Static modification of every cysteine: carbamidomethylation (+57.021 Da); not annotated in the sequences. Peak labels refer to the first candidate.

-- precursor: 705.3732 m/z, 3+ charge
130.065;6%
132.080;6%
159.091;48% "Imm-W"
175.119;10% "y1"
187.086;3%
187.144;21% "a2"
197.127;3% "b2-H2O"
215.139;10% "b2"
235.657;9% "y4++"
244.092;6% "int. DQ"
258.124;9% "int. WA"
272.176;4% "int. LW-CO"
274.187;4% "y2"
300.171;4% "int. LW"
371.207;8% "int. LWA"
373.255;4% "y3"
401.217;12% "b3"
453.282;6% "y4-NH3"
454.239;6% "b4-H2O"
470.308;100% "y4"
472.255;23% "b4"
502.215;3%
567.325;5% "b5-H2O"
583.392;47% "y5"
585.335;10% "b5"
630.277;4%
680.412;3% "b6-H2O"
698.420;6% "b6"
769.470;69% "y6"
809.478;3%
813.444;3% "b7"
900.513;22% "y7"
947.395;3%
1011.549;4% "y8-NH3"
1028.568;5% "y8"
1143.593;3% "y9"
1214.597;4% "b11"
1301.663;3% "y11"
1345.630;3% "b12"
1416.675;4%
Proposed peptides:
1. TLWAILDGTDQMWLPVVR, 0.99
PTMs: none
Precursor mass error: -2.5 ppm

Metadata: The sample material stems from Homo sapiens. The proteins underwent trypsin digestion. Precursors were fragmented using HCD.